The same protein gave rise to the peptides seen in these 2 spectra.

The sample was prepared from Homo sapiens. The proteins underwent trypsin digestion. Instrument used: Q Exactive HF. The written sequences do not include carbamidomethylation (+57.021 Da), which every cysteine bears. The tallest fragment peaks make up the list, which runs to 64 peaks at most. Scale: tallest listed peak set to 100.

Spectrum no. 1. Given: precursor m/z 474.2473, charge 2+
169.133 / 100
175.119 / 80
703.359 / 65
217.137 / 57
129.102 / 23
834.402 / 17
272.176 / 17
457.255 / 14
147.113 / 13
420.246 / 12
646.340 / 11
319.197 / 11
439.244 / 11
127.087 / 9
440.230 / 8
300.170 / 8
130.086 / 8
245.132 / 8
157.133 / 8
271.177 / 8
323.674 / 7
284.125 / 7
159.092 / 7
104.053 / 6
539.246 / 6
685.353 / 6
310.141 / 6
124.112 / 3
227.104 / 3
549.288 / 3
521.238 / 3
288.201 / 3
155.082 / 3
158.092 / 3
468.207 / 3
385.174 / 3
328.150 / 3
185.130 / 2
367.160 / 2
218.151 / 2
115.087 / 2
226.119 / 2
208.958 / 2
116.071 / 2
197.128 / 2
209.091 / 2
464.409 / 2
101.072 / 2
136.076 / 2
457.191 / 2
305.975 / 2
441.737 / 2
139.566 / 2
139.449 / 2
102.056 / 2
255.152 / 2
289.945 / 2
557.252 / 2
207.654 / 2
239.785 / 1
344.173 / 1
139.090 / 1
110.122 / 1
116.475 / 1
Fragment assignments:
mz,ion
102.056,imm. E
104.053,imm. M
129.102,y1-H2O
130.086,y1-NH3
147.113,y1
217.137,a2
218.151,y2
245.132,b2
284.125,internal GPE
310.141,internal PET-H2O
319.197,y3
323.674,y6 2+
328.150,internal PET
385.174,internal GPET
420.246,y4
549.288,y5
646.340,y6
685.353,y7-H2O
703.359,y7
834.402,y8
Best match: LMGPETTAK, 0.99

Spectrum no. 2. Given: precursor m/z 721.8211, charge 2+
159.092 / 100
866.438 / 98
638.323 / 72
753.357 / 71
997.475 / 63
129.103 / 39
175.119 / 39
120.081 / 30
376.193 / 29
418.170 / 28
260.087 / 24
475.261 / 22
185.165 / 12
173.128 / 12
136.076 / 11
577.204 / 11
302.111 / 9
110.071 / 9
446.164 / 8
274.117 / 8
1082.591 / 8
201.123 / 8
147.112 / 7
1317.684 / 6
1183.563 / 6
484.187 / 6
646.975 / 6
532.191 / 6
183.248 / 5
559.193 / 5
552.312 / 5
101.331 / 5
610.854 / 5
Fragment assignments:
mz,ion
136.076,imm. Y
159.092,imm. W
175.119,y1
260.087,b3
274.117,internal DW-CO
302.111,internal DW
376.193,y3
418.170,a4
446.164,b4
475.261,y4
559.193,b5-H2O
577.204,b5
638.323,y5
753.357,y6
866.438,y7
997.475,y8
1183.563,y9
Best match: SGDWMIDYVSNR, 0.99

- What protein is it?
  Glycogen debranching enzyme (AGL, P35573).